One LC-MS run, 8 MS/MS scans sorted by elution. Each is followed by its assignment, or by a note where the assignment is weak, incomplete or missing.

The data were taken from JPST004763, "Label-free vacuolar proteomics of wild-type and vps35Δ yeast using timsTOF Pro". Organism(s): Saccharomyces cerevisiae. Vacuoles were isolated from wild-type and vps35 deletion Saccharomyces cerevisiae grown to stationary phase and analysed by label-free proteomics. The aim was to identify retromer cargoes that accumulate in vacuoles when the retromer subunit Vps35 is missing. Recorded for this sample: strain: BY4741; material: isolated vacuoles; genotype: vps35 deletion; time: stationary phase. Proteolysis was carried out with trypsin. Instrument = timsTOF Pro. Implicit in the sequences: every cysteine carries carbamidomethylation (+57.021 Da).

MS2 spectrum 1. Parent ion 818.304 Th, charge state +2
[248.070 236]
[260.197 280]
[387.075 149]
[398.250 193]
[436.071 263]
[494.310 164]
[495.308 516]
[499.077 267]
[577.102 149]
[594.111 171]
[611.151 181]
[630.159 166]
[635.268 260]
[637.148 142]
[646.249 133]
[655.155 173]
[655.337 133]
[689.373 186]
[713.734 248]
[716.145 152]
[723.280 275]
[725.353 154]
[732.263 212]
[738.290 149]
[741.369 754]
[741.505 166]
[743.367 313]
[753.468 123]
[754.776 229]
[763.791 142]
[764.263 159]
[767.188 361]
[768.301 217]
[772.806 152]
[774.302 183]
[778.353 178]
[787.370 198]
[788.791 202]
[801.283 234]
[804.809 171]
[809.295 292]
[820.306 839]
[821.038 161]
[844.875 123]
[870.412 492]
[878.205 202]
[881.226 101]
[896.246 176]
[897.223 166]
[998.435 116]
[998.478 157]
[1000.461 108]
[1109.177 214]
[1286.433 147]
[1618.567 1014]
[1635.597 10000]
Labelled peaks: no assignments
Proposed peptide: unknown

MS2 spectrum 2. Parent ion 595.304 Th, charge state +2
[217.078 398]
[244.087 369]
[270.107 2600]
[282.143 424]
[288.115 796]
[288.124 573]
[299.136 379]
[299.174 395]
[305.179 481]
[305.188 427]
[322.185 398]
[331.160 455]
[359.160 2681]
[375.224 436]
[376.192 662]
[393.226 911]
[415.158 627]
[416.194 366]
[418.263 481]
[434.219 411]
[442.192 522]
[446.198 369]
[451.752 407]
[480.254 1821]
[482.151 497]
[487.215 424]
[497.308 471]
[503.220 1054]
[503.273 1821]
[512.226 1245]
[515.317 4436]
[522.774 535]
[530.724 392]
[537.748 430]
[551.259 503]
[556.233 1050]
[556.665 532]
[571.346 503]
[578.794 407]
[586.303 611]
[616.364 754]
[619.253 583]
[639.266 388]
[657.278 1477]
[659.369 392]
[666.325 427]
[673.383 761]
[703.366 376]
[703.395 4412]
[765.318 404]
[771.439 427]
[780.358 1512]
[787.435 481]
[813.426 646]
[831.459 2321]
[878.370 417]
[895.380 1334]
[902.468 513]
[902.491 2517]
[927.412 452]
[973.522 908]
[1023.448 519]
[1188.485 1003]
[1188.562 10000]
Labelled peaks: no assignments
Proposed peptide: unknown

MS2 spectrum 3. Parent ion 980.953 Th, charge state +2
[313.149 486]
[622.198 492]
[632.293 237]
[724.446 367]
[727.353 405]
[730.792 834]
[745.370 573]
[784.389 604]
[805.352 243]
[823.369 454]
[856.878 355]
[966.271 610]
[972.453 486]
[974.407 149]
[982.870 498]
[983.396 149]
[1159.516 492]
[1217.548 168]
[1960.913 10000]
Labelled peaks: no assignments
Proposed peptide: no confident match

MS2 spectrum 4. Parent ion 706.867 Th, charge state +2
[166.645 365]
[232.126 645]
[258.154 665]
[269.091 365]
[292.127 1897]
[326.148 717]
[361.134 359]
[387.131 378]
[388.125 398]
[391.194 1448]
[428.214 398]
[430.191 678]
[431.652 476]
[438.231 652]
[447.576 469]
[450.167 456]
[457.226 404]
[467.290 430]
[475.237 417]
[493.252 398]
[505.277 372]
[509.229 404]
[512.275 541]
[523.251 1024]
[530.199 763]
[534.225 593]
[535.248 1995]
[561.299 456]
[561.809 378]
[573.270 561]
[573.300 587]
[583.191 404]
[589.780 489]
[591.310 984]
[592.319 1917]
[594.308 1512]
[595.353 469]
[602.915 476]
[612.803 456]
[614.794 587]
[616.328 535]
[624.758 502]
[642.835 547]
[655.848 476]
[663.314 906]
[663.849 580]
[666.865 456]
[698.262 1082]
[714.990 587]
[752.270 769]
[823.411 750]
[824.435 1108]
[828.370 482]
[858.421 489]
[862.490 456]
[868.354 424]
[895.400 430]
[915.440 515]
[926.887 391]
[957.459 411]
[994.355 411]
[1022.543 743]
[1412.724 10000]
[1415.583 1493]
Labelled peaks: no assignments
Proposed peptide: not identified

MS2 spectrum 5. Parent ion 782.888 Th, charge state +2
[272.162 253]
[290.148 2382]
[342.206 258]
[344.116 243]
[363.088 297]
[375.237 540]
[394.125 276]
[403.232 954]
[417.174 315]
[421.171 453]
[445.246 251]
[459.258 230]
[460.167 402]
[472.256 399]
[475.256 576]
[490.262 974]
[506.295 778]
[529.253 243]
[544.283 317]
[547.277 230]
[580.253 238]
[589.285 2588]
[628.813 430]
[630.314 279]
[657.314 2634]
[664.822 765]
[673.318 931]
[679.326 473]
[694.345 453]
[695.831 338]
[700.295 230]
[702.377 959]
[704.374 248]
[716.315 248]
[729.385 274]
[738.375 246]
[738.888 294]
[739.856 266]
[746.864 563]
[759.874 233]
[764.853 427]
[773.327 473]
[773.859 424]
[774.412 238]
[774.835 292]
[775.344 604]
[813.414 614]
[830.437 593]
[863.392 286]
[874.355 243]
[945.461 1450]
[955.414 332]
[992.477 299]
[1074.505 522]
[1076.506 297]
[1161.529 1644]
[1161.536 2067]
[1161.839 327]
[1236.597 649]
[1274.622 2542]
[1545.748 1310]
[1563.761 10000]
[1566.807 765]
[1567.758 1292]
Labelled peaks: no assignments
Proposed peptide: unassigned
Several fragments fit a peptide of similar m/z: AFALSEDQINDNVK, charge 2, m/z 782.39; its peaks: 290.15 b(3); 403.23 b(4); 490.26 b(5); 702.38 y(6); 830.44 y(7); 945.46 y(8); 1074.51 y(9); 1161.54 y(10); 1274.62 y(11)

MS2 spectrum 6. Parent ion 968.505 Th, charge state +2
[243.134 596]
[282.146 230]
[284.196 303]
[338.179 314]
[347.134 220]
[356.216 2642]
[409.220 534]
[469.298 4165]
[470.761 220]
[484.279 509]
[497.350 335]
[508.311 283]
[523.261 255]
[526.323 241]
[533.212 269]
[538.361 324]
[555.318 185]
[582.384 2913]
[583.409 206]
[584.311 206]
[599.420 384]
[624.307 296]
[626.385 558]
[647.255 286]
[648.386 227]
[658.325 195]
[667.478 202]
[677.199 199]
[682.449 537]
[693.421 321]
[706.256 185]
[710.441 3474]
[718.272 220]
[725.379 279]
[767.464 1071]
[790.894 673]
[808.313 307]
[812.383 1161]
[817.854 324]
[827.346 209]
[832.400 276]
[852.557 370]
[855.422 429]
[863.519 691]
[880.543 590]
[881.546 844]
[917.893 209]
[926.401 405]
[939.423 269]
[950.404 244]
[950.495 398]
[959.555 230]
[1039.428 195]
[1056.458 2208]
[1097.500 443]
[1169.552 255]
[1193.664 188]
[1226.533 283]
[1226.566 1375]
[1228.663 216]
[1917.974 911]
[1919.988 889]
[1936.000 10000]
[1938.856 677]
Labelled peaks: no assignments
Proposed peptide: not identified

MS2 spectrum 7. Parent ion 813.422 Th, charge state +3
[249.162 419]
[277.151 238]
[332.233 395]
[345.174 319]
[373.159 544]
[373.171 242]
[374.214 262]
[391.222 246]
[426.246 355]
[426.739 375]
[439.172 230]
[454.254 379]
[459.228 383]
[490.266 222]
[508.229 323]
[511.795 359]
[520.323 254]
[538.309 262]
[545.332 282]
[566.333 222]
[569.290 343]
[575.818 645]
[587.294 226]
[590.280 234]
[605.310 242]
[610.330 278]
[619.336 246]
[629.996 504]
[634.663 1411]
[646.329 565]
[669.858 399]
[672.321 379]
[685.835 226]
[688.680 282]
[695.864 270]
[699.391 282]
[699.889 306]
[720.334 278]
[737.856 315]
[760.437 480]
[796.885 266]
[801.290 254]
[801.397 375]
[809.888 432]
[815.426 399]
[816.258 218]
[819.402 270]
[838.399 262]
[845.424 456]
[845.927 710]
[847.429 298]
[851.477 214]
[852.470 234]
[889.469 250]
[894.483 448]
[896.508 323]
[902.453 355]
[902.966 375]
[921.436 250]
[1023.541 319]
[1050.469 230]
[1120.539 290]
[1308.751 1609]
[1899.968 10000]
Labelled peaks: no assignments
Proposed peptide: none found

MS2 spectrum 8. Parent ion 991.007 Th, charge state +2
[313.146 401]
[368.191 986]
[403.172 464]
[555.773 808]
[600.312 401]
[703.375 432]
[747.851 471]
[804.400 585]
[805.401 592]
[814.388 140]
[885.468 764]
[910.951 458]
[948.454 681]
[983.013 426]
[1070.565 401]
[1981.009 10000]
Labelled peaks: no assignments
Proposed peptide: unassigned